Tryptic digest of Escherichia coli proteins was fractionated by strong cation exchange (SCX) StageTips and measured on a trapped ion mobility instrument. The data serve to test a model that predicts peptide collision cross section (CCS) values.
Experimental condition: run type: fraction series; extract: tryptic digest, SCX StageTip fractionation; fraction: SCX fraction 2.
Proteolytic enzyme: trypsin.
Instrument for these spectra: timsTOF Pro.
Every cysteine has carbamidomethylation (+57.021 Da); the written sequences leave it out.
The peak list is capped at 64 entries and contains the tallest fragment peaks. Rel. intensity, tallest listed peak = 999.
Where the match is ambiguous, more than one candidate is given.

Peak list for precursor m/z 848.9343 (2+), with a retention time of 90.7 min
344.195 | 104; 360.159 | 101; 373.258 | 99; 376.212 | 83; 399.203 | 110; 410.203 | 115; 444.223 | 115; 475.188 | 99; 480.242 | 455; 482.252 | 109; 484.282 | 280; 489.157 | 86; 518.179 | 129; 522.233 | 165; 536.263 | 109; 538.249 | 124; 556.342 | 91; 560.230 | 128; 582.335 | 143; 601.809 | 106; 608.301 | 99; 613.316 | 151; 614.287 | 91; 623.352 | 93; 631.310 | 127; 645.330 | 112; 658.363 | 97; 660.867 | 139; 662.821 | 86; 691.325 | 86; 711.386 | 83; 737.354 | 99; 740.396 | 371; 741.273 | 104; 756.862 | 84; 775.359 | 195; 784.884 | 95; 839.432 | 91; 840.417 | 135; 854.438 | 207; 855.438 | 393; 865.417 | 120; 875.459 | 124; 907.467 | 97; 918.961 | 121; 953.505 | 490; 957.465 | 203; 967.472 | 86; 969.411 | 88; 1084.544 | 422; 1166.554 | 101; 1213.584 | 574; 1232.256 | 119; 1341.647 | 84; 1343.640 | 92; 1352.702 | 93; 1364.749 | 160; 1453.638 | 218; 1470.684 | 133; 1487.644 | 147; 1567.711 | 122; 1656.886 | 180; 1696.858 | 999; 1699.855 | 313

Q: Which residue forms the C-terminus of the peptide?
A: Lysine, written K.

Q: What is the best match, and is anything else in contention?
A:
  LLEQEMVNFLFEGK (99%)

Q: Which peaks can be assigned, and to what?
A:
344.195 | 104 unknown; 360.159 | 101 EMV internal; 373.258 | 99 unknown; 376.212 | 83 unknown; 399.203 | 110 unknown; 410.203 | 115 unknown; 444.223 | 115 unknown; 475.188 | 99 unknown; 480.242 | 455 y(4); 482.252 | 109 unknown; 484.282 | 280 unknown; 489.157 | 86 unknown; 518.179 | 129 unknown; 522.233 | 165 unknown; 536.263 | 109 unknown; 538.249 | 124 unknown; 556.342 | 91 unknown; 560.230 | 128 unknown; 582.335 | 143 unknown; 601.809 | 106 unknown; 608.301 | 99 unknown; 613.316 | 151 b(5); 614.287 | 91 unknown; 623.352 | 93 unknown; 631.310 | 127 unknown; 645.330 | 112 unknown; 658.363 | 97 unknown; 660.867 | 139 unknown; 662.821 | 86 unknown; 691.325 | 86 unknown; 711.386 | 83 unknown; 737.354 | 99 unknown; 740.396 | 371 y(6); 741.273 | 104 unknown; 756.862 | 84 unknown; 775.359 | 195 unknown; 784.884 | 95 unknown; 839.432 | 91 unknown; 840.417 | 135 prec-NH3++; 854.438 | 207 y(7); 855.438 | 393 unknown; 865.417 | 120 unknown; 875.459 | 124 unknown; 907.467 | 97 unknown; 918.961 | 121 unknown; 953.505 | 490 y(8); 957.465 | 203 b(8); 967.472 | 86 unknown; 969.411 | 88 unknown; 1084.544 | 422 y(9); 1166.554 | 101 unknown; 1213.584 | 574 y(10); 1232.256 | 119 unknown; 1341.647 | 84 y(11); 1343.640 | 92 unknown; 1352.702 | 93 unknown; 1364.749 | 160 unknown; 1453.638 | 218 unknown; 1470.684 | 133 y(12); 1487.644 | 147 unknown; 1567.711 | 122 unknown; 1656.886 | 180 unknown; 1696.858 | 999 prec; 1699.855 | 313 unknown

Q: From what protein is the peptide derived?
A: Probable Fe(2+)-trafficking protein (yggX, P0A8P4), residues 65 to 78.